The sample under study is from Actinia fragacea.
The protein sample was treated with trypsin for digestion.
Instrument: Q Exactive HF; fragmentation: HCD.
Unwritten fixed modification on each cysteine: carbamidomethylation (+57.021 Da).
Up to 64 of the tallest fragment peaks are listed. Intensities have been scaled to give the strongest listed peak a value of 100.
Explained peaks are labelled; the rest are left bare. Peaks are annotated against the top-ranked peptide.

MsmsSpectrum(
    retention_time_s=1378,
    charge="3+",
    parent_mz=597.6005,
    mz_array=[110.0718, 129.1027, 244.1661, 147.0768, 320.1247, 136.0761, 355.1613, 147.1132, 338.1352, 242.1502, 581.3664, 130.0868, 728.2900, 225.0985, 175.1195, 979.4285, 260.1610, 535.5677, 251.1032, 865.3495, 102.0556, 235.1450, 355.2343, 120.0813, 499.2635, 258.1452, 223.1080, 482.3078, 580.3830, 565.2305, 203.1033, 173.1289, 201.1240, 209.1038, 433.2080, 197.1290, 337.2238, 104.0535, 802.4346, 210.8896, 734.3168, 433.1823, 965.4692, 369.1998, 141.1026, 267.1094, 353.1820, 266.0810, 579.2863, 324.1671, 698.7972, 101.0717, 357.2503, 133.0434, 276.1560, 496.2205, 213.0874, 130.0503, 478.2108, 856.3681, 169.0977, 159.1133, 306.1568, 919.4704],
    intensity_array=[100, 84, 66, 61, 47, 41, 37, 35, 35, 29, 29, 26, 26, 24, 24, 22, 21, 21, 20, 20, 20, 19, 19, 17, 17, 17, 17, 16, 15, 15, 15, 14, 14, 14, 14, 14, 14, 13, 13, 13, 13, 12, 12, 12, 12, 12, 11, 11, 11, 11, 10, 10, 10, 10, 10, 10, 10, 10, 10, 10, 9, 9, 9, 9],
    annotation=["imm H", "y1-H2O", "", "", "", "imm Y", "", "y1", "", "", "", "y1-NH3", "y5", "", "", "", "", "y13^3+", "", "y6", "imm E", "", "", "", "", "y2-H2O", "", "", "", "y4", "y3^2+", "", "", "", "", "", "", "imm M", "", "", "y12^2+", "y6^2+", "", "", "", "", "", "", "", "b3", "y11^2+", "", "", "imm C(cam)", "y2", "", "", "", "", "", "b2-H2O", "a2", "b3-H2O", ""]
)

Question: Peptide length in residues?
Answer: The peptide is 15 residues long.

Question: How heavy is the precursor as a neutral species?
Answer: By the relation M = (m/z − 1.00728) × 3, M is 1789.780 Da.

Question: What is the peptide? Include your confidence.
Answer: {"VSHAASELMHYCEEK": 0.99}